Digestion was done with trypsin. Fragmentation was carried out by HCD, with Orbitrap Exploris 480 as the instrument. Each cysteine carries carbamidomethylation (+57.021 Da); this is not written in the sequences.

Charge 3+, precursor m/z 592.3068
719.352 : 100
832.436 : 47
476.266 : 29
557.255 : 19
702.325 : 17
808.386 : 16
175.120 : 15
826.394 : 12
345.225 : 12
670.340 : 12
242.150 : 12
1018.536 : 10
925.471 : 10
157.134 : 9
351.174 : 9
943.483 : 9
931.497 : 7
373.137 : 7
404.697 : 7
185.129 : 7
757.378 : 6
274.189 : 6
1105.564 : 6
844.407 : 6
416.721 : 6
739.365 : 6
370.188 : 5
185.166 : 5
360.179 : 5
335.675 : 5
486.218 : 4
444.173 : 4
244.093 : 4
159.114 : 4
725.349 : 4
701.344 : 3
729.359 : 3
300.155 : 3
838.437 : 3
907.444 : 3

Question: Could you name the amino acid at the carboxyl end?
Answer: The residue is arginine (R).

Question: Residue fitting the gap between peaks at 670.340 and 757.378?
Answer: A difference of 87.038 is observed; it matches serine (S), residue mass 87.032.

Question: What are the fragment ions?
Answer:
ion	m/z
y1	175.120
y2	274.189
y3	345.225
y4	476.266
y6	719.352
y6²⁺	360.179
y7	832.436
y7²⁺	416.721
y8	931.497
y9	1018.536
y10	1105.564
b2	185.129
b3	300.155
b5	557.255
b6	670.340
b7	757.378
b8	844.407
b9	943.483
y6-H2O	701.344
y6-NH3	702.325
y6-H2O²⁺	351.174
b7-H2O	739.365
b8-H2O	826.394
b9-H2O	925.471
a2	157.134
int(QL)	242.150
int(QD)	244.093
int(DEQ)	373.137
int(ADEQ)	444.173
int(DEQL)	486.218

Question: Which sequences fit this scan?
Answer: LADEQLSSVIQDMAVR, high

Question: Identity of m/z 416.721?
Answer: The signal at m/z 416.721 is annotated y7²⁺: the last 7 residues (IQDMAVR), charge 2+.

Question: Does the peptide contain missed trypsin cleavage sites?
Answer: No missed sites.

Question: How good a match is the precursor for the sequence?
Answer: Calculation gives m/z 592.3050, hence an error of +3.1 ppm.

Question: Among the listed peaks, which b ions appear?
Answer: b2, b3, b5, b6, b7, b8 and b9.